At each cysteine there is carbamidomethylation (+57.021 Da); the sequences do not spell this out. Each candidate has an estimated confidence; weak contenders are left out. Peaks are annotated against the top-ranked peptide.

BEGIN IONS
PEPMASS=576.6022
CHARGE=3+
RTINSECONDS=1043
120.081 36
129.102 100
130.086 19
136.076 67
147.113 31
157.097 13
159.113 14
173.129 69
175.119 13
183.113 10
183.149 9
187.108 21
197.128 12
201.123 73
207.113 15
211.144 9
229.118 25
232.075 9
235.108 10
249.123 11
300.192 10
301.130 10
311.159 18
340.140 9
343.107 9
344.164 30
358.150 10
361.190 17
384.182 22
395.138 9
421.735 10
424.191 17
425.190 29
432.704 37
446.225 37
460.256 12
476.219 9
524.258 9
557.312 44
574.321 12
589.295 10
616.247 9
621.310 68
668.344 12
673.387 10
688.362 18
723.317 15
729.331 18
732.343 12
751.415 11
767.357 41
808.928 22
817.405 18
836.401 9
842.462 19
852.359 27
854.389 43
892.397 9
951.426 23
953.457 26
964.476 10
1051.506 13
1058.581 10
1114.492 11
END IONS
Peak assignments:
  147.113 y1 +K
  425.190 y3 +MM[Oxidation]
  524.258 y4 +V
  621.310 y5 +P
  311.159 y5++
  836.401 y7 +SQ
  201.123 b2 +IS
  729.331 b6
  892.397 b7 +Y
  129.102 y1-H2O
  130.086 y1-NH3
  361.190 y3-CH4SO
  460.256 y4-CH4SO
  557.312 y5-CH4SO
  732.343 y6-NH3
  183.113 b2-H2O
  173.129 a2
  136.076 imm Y
Call: ISYHNNYSQPVMM[Oxidation]K (prob. 55%) or ISYHNNYSQPVM[Oxidation]MK (prob. 40%)
The doubt is over which residue is modified.
Organism: Aliivibrio salmonicida; Observed mass: 1726.785 Da
Likely also present: IDSDKLSGLQVKPSDK/3 at m/z 577.32, with b2 229.118, y4 446.225, y5 574.321, y6 673.387, y10 1058.581

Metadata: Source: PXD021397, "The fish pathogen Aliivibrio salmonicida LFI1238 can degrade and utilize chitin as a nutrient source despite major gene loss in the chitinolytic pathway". The sample material stems from Aliivibrio salmonicida LFI1238. Experimental condition: strain: LFI1238; medium: minimal medium with 1% beta-chitin as sole carbon source; time: mid-exponential phase. Peptides were produced with trypsin as the protease. Instrument: Q Exactive, HCD.